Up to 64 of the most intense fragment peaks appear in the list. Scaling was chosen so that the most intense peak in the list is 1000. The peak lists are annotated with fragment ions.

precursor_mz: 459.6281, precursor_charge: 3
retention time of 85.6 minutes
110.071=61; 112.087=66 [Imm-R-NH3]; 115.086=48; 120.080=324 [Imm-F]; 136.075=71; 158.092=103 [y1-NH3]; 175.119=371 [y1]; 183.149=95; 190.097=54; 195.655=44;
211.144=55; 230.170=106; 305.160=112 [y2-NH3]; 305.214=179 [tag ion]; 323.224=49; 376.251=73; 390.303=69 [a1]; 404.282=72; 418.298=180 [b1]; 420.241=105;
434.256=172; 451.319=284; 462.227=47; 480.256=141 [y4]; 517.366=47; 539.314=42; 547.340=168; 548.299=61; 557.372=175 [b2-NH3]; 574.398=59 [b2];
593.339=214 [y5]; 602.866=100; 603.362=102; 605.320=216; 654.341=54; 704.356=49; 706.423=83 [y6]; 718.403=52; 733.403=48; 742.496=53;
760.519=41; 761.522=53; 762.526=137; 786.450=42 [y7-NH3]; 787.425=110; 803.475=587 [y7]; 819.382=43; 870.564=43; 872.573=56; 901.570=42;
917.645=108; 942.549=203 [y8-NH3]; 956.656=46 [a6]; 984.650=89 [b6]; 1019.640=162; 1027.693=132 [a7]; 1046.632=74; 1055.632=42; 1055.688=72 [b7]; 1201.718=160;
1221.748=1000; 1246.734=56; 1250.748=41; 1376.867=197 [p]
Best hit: [TMTpro]-IRPILSAFR
Estimated confidence: firm, 99%
Mods: a TMTpro tag on the N-terminus | Molecular formula: C58[13C]7H110N16[15N]2O14 | Intensity explained: 43% | Cleavages seen: 8 of 8 | Protein match: Lysyl oxidase homolog 2 (Loxl2, P58022) | Organism: Mus musculus | Residues whose order the peaks leave open: none

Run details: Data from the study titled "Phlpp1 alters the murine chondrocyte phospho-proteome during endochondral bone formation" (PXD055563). This sample is of Mus musculus origin. Recorded for this sample: material: chondrocytes; extract: total protein (unenriched); fraction: 10. Proteins were subjected to digestion with trypsin. The instrument was Orbitrap Fusion Lumos.